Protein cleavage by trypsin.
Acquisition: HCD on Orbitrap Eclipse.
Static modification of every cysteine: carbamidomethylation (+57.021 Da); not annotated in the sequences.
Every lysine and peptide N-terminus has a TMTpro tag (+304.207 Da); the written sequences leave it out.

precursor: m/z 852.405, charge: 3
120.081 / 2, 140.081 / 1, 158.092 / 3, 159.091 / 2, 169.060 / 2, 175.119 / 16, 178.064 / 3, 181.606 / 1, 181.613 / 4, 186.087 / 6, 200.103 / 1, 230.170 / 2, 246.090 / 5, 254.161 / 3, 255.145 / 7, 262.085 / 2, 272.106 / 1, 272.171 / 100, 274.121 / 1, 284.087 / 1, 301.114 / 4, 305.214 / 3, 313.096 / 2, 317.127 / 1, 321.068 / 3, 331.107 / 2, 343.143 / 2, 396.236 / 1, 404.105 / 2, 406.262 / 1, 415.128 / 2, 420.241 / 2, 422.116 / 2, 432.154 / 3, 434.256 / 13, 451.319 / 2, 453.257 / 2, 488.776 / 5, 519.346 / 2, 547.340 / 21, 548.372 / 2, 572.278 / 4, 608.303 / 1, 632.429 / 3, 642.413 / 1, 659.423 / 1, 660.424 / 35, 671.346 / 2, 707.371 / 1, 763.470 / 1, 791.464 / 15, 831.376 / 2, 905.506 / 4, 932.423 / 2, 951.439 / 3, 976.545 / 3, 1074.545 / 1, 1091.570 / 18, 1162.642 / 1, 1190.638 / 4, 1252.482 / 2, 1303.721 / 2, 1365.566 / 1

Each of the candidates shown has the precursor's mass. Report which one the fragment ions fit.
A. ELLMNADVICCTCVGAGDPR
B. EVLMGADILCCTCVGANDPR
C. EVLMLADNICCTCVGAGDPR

A
The number of matched b and y ions is 17 for A, 5 for B and 11 for C.

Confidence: very strong
Peaks accounted for: y2 = 272.171, b3 = 660.424, b2 = 547.340, b7 = 1091.570, y1 = 175.119, b4 = 791.464, b1 = 434.256, y2-NH3 = 255.145, internal-NA = 186.087, internal-MN = 246.090, y6 = 572.278, b8 = 1190.638, b5 = 905.506, internal-NAD = 301.114, internal-MNAD = 432.154, y2-H2O = 254.161, y1-NH3 = 158.092, cleaved tag = 305.214, b6 = 976.545, a3 = 632.429, internal-CC = 321.068, a2 = 519.346, y11 = 1252.482, internal-CCT = 422.116, y9 = 932.423, y7 = 671.346, internal-CT = 262.085, b9 = 1303.721, y8 = 831.376, internal-CCT-H2O = 404.105, internal-MNA = 317.127, internal-IC = 274.121, b7-NH3 = 1074.545, a1 = 406.262, b3-H2O = 642.413, a8 = 1162.642, a4 = 763.470, y12 = 1365.566